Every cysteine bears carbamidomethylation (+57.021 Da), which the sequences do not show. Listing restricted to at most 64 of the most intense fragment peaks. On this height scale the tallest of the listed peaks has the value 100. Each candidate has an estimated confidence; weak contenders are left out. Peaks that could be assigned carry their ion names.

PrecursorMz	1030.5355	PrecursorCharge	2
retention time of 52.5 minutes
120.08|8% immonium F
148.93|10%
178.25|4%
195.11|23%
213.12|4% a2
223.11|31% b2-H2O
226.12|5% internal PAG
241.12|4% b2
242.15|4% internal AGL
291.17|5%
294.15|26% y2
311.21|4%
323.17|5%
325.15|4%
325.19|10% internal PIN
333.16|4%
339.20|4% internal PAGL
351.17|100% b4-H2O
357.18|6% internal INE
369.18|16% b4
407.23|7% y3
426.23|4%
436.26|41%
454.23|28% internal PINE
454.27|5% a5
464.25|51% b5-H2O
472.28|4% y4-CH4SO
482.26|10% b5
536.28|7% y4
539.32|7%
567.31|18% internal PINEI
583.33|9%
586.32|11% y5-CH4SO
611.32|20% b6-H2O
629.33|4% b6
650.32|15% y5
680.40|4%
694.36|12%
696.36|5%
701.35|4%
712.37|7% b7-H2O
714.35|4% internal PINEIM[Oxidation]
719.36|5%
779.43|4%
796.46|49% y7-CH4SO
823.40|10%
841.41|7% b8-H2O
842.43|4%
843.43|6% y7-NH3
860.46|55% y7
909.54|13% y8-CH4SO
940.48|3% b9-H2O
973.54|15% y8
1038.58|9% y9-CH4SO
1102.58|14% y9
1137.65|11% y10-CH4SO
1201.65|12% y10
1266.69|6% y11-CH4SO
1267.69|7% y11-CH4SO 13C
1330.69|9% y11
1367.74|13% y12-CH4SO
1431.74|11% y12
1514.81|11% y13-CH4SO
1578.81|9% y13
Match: [Acetyl]-TPAGLFTEVELPINEIM[Oxidation]K
Match confidence: likely, 80%
Competing matches: none of these, unlikely, 20%

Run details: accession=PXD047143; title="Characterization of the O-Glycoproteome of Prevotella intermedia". The analysed material came from Prevotella intermedia ATCC 25611 = DSM 20706. Recorded for this sample: strain: ATCC 25611. The enzyme used for digestion was trypsin. The spectra were recorded on Orbitrap Fusion Lumos.